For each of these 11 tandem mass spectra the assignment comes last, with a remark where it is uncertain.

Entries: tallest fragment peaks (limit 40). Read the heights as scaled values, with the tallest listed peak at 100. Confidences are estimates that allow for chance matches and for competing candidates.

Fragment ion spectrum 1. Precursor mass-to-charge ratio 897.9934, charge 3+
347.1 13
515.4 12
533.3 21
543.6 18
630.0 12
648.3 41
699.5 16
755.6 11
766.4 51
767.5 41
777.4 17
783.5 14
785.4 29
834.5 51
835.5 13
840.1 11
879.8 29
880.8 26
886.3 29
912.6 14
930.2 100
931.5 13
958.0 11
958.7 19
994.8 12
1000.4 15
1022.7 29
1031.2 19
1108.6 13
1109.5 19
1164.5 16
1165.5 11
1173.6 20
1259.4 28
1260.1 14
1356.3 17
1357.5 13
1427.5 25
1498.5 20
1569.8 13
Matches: {"AGGM[+15.9949]PS[+79.9663]EEDDEAAAAAM[+15.9949]AAGEDGEGDR": "fairly high, 90%"}
Calculated monoisotopic mass: 2690.9586 Da
Precursor mass error: -0.1 ppm
Intensity explained: 52%
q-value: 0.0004
Residues whose order the peaks leave open: A1-A13, M17-A19, G23-E24, G25-D26
What each peak is: 347.1: y3+ | 533.3: y5+ | 630.0: b13-H3PO4++ | 648.3: y6+ | 777.4: y7+ | 785.4: b16++ | 834.5: y8+ | 835.5: y8+ iso1 | 930.2: b19++ | 958.7: b20++ | 1164.5: b24-H2O++ | 1173.6: b24++ | 1259.4: b26++ | 1356.3: b13+ | 1357.5: b13+ iso1 | 1427.5: b14+ | 1498.5: b15+ | 1569.8: b16+

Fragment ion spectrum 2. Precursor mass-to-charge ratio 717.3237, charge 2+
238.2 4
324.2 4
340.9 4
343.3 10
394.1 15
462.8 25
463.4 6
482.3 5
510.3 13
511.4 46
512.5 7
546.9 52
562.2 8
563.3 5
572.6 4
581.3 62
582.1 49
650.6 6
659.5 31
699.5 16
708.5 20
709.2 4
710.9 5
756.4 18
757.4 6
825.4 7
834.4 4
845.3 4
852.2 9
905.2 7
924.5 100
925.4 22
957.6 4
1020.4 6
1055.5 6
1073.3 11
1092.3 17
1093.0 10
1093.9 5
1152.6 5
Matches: {"SSS[+79.9663]PAPASSAPAPAR": "fairly high, 85%", "S[+79.9663]SSPAPASSAPAPAR": "very low, 10%"}
Same sequence; the site is what is uncertain.
Calculated monoisotopic mass: 1432.6348 Da
Precursor mass error: -1.3 ppm
Intensity explained: 70%
Residues whose order the peaks leave open: S1-S3, P4-A5, P6-A7, P13-R15
What each peak is (best match): 324.2: b3-H2O+ | 343.3: y3+ | 462.8: y10++ | 482.3: a5+ | 510.3: b5+ | 511.4: y5+ | 512.5: y5+ iso1 | 546.9: y12++ | 581.3: y13-H3PO4++ | 708.5: precursor-H2O++ | 756.4: y8+ | 757.4: y8+ iso1 | 825.4: b10-H3PO4+ | 834.4: b9-H2O+ | 852.2: b9+ | 905.2: b10-H2O+ | 924.5: y10+ | 925.4: y10+ iso1 | 1020.4: b11+ | 1073.3: b12-H2O+ | 1092.3: y12+

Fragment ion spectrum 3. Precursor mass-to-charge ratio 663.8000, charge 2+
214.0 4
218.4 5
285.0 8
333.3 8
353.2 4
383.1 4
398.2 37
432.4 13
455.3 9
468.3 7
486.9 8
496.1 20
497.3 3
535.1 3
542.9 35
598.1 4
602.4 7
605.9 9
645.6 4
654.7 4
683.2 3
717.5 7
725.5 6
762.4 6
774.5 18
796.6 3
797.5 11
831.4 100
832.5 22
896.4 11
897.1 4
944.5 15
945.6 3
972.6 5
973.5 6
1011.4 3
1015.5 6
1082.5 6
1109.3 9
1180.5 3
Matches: {"SGS[+79.9663]AIGGDAVVDAK": "medium, 65%", "S[+79.9663]GSAIGGDAVVDAK": "very low, 30%"}
Same sequence; the site is what is uncertain.
What each peak is (best match): 214.0: b3-H3PO4+ | 218.4: y2+ | 285.0: b4-H3PO4+ | 333.3: y3+ | 383.1: b4+ | 398.2: b5-H3PO4+ | 432.4: y4+ | 455.3: b6-H3PO4+ | 468.3: a5+ | 496.1: b5+ | 497.3: b5+ iso1 | 535.1: b6-H2O+ | 542.9: y12-H3PO4++ | 602.4: y6+ | 717.5: y7+ | 725.5: b8+ | 774.5: y8+ | 796.6: b9+ | 797.5: b10-H3PO4+ | 831.4: y9+ | 832.5: y9+ iso1 | 896.4: b11-H3PO4+ | 944.5: y10+ | 945.6: y10+ iso1 | 1011.4: b12-H3PO4+ | 1015.5: y11+ | 1082.5: b13-H3PO4+ | 1109.3: b12+ | 1180.5: b13+

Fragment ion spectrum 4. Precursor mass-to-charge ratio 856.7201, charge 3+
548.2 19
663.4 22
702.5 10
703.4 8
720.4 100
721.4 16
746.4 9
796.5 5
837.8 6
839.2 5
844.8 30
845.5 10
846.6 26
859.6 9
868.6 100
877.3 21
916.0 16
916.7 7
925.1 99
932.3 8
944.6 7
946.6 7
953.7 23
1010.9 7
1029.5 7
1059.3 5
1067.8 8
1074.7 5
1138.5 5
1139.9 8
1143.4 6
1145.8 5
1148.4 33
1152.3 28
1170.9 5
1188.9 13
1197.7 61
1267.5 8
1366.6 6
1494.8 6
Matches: {"NSAGTEM[+15.9949]AVTC[+57.0215]EVQQLLGDNC[+57.0215]VR": "fairly high, 90%"}
Calculated monoisotopic mass: 2567.1414 Da
Precursor mass error: -1.1 ppm
Intensity explained: 79%
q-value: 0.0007
Residues whose order the peaks leave open: N1-V9, T10-C11, C21-V22
What each peak is: 548.2: y4+ | 663.4: y5+ | 702.5: y6-H2O+ | 720.4: y6+ | 721.4: y6+ iso1 | 846.6: y14++ | 859.6: b16-H2O++ or b9-H2O+ | 868.6: b16++ | 877.3: b9+ | 916.0: b17-H2O++ | 925.1: b17++ | 944.6: b18-H2O++ | 946.6: y8+ | 953.7: b18++ | 1010.9: b19++ | 1059.3: b20-H2O++ | 1067.8: b20++ | 1074.7: y9+ | 1138.5: b11+ | 1148.4: b21++ or y20++ | 1197.7: b22++ | 1267.5: b12+ | 1366.6: b13+ | 1494.8: b14+

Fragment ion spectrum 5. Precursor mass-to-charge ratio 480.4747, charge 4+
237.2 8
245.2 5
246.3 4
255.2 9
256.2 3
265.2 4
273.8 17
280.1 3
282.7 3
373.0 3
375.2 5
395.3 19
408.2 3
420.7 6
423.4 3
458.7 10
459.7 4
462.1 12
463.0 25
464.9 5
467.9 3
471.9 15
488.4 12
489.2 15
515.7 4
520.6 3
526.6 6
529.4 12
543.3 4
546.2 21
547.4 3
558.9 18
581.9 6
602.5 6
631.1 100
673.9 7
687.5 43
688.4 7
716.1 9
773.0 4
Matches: {"T[+79.9663]HIEHITQYGIGNEAR": "low, 60%", "THIEHIT[+79.9663]QYGIGNEAR": "very low, 35%"}
Same sequence; the site is what is uncertain.
What each peak is (best match): 273.8: y5++ | 375.2: y3+ | 458.7: b11+++ | 471.9: b8-H3PO4++ | 489.2: y4+ | 546.2: y5+ | 547.4: y5+ iso1 | 558.9: b14+++ | 581.9: b10-H3PO4++ | 631.1: b10++ | 687.5: b11++ | 716.1: b12++ | 773.0: b13++

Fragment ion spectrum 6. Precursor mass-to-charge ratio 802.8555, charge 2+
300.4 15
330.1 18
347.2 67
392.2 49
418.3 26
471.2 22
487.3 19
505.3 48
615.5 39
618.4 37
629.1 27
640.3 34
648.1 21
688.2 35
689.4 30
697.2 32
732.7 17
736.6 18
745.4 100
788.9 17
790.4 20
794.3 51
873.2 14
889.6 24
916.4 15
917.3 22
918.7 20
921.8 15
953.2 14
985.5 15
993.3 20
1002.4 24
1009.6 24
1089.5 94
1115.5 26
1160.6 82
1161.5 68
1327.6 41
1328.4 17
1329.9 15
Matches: {"NYS[+79.9663]AGDLDAILGGMK": "high, 99%"}
Calculated monoisotopic mass: 1603.6953 Da
Precursor mass error: +0.7 ppm
Intensity explained: 58%
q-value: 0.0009
Residues whose order the peaks leave open: N1-Y2, G5-D6, L7-D8, G12-K15
What each peak is: 347.2: b3-H3PO4+ | 392.2: y4+ | 418.3: b4-H3PO4+ | 487.3: y5-H2O+ | 505.3: y5+ | 615.5: y13-H3PO4++ | 618.4: y6+ | 688.2: b6+ | 689.4: y7+ | 794.3: precursor-H2O++ | 916.4: b8+ | 1002.4: b10-H3PO4+ | 1089.5: y11+ | 1115.5: b11-H3PO4+ | 1160.6: y12+ | 1161.5: y12+ iso1 | 1327.6: y13+

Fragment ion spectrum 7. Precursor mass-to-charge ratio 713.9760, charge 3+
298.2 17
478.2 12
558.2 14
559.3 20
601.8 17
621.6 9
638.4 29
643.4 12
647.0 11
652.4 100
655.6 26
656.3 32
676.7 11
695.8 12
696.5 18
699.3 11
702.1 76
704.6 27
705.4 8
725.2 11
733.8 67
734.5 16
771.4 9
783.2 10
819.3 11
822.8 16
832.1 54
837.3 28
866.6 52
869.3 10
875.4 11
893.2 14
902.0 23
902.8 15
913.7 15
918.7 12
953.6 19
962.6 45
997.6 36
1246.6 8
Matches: {"SESSSPVYTTM[+15.9949]S[+79.9663]LDGQNLK": "medium, 70%", "SESSSPVYTT[+79.9663]M[+15.9949]SLDGQNLK": "very low, 25%"}
Same sequence; the site is what is uncertain.
What each peak is (best match): 478.2: b5+ | 559.3: y5+ | 601.8: y10++ | 643.4: y11-H2O++ | 652.4: y11++ | 656.3: b7-H2O+ or y6-H2O+ | 733.8: y12++ or b13++ | 783.2: y13++ or y14-H3PO4++ | 819.3: b8-H2O+ | 822.8: y14-H2O++ | 832.1: y14++ | 837.3: b8+ | 866.6: y15-H2O++ | 875.4: y15++ | 913.7: y17-H3PO4++ | 918.7: y16++ | 953.6: y17-H2O++ | 962.6: y17++ | 997.6: b18++

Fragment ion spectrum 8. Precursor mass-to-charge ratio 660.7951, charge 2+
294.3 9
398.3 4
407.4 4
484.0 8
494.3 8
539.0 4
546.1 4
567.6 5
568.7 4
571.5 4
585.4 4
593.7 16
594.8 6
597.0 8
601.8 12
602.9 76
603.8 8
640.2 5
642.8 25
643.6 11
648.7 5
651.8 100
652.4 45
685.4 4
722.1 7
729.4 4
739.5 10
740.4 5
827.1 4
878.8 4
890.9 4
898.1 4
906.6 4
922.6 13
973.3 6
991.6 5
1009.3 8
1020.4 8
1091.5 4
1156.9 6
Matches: {"AGTANS[+79.9663]GTSSIFK": "fairly high, 95%"}
Calculated monoisotopic mass: 1319.5759 Da
Precursor mass error: -0.2 ppm
Intensity explained: 39%
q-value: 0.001
Residues whose order the peaks leave open: A1-G2, G7-S9, F12-K13
What each peak is: 294.3: y2+ | 398.3: b5-NH3+ | 407.4: y3+ | 494.3: y4+ | 597.0: y11++ | 651.8: precursor-H2O++ | 729.4: b9-H3PO4+ | 739.5: y7+ | 906.6: y8+ | 922.6: y9-H3PO4+ | 1009.3: b11-H2O+ | 1020.4: y9+ | 1091.5: y10+

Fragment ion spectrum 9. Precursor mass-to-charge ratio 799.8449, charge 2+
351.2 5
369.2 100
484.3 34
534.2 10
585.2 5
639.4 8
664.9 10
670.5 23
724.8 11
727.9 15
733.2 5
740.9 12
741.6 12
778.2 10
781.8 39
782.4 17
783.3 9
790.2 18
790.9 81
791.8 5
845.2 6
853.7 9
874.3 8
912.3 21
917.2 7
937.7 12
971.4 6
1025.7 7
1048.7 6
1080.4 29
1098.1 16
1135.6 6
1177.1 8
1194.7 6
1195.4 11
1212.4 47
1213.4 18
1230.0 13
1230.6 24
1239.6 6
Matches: {"QPS[+79.9663]ASSSGFSVDPPR": "medium, 80%", "QPSAS[+79.9663]SSGFSVDPPR": "very low, 10%"}
Same sequence; the site is what is uncertain.
What each peak is (best match): 351.2: y3-H2O+ | 369.2: y3+ | 484.3: y4+ | 534.2: b5-NH3+ | 670.5: y6+ | 782.4: b8+ | 783.3: b8+ iso1 | 790.9: precursor-H2O++ | 874.3: y8+ | 912.3: b9-NH3+ | 1048.7: y10+ | 1135.6: y11+ | 1212.4: b12-H2O+ | 1230.6: b12+

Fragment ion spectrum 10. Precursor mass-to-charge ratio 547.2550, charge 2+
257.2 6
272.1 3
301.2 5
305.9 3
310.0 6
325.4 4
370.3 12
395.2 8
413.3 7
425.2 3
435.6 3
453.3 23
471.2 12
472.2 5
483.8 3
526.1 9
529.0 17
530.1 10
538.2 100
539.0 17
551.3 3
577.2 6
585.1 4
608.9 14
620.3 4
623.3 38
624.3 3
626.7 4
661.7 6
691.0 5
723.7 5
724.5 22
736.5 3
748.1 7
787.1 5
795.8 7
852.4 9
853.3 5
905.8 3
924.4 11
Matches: {"GLAGATPSS[+79.9663]PR": "medium, 75%", "GLAGATPS[+79.9663]SPR": "very low, 25%"}
Same sequence; the site is what is uncertain.
What each peak is (best match): 272.1: y2+ | 370.3: b5+ | 413.3: y9-H3PO4++ | 453.3: b6-H2O+ or y9-H2O++ | 471.2: b6+ | 472.2: b6+ iso1 | 526.1: y4+ | 538.2: precursor-H2O++ | 623.3: y5+ | 624.3: y5+ iso1 | 724.5: y6+ or b9-H3PO4+ | 852.4: y8+ | 853.3: y8+ iso1

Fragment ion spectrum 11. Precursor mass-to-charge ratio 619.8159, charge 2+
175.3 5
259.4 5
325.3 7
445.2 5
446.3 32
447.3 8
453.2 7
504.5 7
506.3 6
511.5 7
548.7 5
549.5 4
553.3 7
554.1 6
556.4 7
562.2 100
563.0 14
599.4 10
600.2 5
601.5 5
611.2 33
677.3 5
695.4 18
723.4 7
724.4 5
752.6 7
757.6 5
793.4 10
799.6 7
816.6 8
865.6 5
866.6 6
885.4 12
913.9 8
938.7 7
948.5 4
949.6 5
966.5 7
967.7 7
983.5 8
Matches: unknown

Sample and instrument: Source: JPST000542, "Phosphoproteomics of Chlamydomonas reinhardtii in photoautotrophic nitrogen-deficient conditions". Phosphopeptide-enriched digests of Chlamydomonas cells analysed by LC-MS/MS on an LTQ Orbitrap. The proteins had been digested by trypsin. The data come from LTQ Orbitrap. Fragment masses are of low resolution, good to about 0.5 m/z.